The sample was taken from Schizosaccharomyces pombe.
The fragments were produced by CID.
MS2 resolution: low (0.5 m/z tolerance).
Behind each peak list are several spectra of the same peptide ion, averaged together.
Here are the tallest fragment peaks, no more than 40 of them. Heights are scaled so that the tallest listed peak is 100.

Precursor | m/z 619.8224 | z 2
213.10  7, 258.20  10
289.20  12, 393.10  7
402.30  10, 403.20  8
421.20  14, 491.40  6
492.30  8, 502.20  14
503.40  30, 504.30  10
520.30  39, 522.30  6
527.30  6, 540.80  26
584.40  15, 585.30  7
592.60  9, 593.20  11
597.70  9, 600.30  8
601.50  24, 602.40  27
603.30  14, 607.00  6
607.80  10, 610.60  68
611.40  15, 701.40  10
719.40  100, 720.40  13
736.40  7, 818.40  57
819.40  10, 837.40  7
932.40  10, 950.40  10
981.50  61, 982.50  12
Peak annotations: 289.20 y2, 402.30 y3, 503.40 y4, 719.40 y6, 818.40 y7, 981.50 y8, 491.40 y8++, 540.80 y9++, 258.20 b3, 421.20 b4, 520.30 b5, 736.40 b7, 837.40 b8, 950.40 b9, 600.30 y5-H2O, 701.40 y6-H2O, 502.20 b5-H2O, 932.40 b9-H2O, 393.10 a4, 492.30 a5, 610.60 parent-H2O++, 504.30 y4 13C, 720.40 y6 13C, 982.50 y8 13C
Shortlist:
- SAVYVTDTINR (confidence 0.99)
Modifications: none; Chemical formula: C53H87N15O19; Monoisotopic mass: 1237.6303 Da; Bonds covered: 7 of 10